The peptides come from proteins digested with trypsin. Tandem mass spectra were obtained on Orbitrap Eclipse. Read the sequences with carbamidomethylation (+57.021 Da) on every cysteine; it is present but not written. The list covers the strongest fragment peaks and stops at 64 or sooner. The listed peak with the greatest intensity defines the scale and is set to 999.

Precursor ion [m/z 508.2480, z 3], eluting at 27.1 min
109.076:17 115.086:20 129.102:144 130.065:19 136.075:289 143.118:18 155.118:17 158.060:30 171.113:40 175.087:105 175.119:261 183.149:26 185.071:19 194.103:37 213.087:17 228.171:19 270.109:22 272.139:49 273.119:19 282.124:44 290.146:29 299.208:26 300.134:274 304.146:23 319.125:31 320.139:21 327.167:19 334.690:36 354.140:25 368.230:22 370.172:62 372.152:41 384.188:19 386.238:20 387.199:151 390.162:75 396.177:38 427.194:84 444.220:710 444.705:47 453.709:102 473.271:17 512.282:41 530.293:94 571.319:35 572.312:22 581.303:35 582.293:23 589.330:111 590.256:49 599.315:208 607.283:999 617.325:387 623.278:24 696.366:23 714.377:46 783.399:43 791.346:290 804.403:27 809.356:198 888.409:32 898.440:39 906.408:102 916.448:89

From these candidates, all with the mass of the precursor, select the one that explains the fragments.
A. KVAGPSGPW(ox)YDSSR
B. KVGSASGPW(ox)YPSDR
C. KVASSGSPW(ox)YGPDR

(C)
Matched fragment ions of the b and y series: 3 for A, 4 for B and 18 for C.

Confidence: highly likely
Ion assignments:
* 175.119 = y1
* 290.146 = y2
* 387.199 = y3
* 194.103 = y3^2+
* 444.220 = y4
* 607.283 = y5
* 304.146 = y5^2+
* 809.356 = y6
* 906.408 = y7
* 453.709 = y7^2+
* 228.171 = b2
* 299.208 = b3
* 386.238 = b4
* 473.271 = b5
* 530.293 = b6
* 617.325 = b7
* 714.377 = b8
* 916.448 = b9
* 273.119 = y2-NH3
* 370.172 = y3-NH3
* 427.194 = y4-NH3
* 590.256 = y5-NH3
* 791.346 = y6-H2O
* 396.177 = y6-H2O^2+
* 444.705 = y7-H2O^2+
* 368.230 = b4-H2O
* 512.282 = b6-H2O
* 599.315 = b7-H2O
* 696.366 = b8-H2O
* 898.440 = b9-H2O
* 589.330 = a7
* 143.118 = int VA-CO
* 171.113 = int VA
* 213.087 = int PD
* 270.109 = int GPD
* 272.139 = int PW(ox)-CO
* 300.134 = int PW(ox)
* 319.125 = int SSGS
* 136.075 = immonium Y